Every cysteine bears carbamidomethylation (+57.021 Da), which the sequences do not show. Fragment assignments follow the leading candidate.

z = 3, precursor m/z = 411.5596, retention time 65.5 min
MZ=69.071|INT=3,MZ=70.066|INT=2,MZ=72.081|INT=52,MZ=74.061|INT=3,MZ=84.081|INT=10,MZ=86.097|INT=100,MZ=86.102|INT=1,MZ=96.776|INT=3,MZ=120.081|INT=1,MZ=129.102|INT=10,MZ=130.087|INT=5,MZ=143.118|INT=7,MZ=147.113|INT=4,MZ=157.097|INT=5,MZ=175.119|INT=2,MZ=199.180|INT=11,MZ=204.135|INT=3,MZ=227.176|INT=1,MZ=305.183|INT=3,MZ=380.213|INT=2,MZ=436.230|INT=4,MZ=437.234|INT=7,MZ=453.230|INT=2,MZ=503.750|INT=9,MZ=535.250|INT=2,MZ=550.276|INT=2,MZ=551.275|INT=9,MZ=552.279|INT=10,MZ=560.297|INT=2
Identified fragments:
147.11,y1 +K
74.06,y1++
204.14,y2 +G
305.18,y3 +T
453.23,y7++
503.75,y8++ +T
560.30,y9++ +L
227.18,b2 +LL
129.10,y1-H2O
130.09,y1-NH3
199.18,a2
84.08,K-NH3 immonium
86.10,L/I immonium
Peptide candidates:
  LLTWREETGK | 99%
Share of listed intensity explained: 59%
Cleavages seen: 6 of 9
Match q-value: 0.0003

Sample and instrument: The study covers Escherichia coli and Bacillus subtilis subsp. subtilis 6051-HGW. Benchmark for protein-based stable isotope probing: Escherichia coli and Bacillus subtilis pure cultures were grown to saturation labeling with glucose in which 0 to 10% was replaced by single-carbon labeled 13C2 glucose (eight levels, triplicate cultures). Proteomes were measured to test algorithms estimating 13C content of peptides. Recorded for this sample: strain: K12; material: cells; medium: M9 minimal medium with glucose; treatment: glucose-2-13C labeling; dose: 0% 13C2 glucose (natural abundance). For digestion, trypsin was used. The peptide ions were fragmented by HCD; the mass spectrometer was Q Exactive Plus.